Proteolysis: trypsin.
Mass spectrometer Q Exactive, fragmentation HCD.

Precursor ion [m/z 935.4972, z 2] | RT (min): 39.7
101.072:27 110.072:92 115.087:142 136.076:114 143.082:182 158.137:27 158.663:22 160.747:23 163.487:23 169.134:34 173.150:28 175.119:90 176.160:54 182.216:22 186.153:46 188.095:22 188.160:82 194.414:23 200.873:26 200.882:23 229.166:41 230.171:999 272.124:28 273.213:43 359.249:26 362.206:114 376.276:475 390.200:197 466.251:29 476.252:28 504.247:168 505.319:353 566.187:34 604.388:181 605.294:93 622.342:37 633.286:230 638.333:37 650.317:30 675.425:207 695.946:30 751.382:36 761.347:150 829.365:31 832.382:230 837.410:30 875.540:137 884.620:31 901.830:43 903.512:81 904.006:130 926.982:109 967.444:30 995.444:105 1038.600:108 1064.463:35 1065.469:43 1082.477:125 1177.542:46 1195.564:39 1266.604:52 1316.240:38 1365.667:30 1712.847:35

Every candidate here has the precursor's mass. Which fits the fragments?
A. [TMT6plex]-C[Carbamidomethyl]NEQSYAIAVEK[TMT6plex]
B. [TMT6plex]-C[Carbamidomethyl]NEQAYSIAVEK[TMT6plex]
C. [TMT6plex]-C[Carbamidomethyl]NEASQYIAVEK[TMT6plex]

[TMT6plex]-C[Carbamidomethyl]NEQAYSIAVEK[TMT6plex], labeled B. Looking at matched b and y ions, we get 12 for A, 16 for B and 11 for C.

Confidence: 99%
Matched peaks:
| m/z | ion |
|---|---|
| 376.276 | y1+ |
| 505.319 | y2+ |
| 604.388 | y3+ |
| 675.425 | y4+ |
| 875.540 | y6+ |
| 1038.600 | y7+ |
| 390.200 | b1+ |
| 504.247 | b2+ |
| 633.286 | b3+ |
| 761.347 | b4+ |
| 832.382 | b5+ |
| 995.444 | b6+ |
| 1082.477 | b7+ |
| 1195.564 | b8+ |
| 1266.604 | b9+ |
| 1365.667 | b10+ |
| 359.249 | y1-NH3+ |
| 1064.463 | b7-H2O+ |
| 1177.542 | b8-H2O+ |
| 362.206 | a1+ |
| 476.252 | a2+ |
| 605.294 | a3+ |
| 926.982 | parent-NH3++ |
| 101.072 | immonium Q |
| 136.076 | immonium Y |
| 230.171 | intact tag |
| 1065.469 | b7-H2O+ isotope |